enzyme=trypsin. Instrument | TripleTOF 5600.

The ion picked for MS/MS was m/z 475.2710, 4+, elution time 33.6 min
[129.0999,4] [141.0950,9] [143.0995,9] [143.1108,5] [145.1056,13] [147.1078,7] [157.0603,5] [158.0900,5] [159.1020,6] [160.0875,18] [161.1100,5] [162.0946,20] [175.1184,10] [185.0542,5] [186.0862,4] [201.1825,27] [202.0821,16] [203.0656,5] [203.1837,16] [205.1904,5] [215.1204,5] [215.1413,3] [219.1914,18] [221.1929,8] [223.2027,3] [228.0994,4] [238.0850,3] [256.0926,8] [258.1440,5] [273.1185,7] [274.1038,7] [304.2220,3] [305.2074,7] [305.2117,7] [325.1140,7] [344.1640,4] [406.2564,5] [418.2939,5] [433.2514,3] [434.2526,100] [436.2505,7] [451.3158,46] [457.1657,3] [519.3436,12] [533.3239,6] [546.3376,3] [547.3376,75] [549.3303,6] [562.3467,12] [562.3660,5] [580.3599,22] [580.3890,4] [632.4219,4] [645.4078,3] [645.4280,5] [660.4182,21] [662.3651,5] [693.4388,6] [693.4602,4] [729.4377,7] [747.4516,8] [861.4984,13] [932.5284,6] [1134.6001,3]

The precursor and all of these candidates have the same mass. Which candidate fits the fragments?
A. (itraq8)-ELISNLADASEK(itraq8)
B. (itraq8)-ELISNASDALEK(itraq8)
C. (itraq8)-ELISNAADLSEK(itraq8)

Candidate B. Tally of matched b and y ions: 7 for A, 10 for B and 8 for C.

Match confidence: 0.99
Interpreted peaks:
  158.09 NA-CO internal
  185.05 SD-H2O internal
  186.09 NA internal
  202.08 SN internal
  203.07 SD internal
  256.09 ASD-H2O internal
  273.12 SNA internal
  274.10 ASD internal
  305.21 whole tag
  406.26 a1
  434.25 b1
  451.32 y1
  519.34 a2
  547.34 b2
  562.35 y2-H2O
  580.36 y2
  632.42 a3
  660.42 b3
  693.44 y3
  729.44 b4-H2O
  747.45 b4
  861.50 b5
  932.53 b6
  1134.60 b8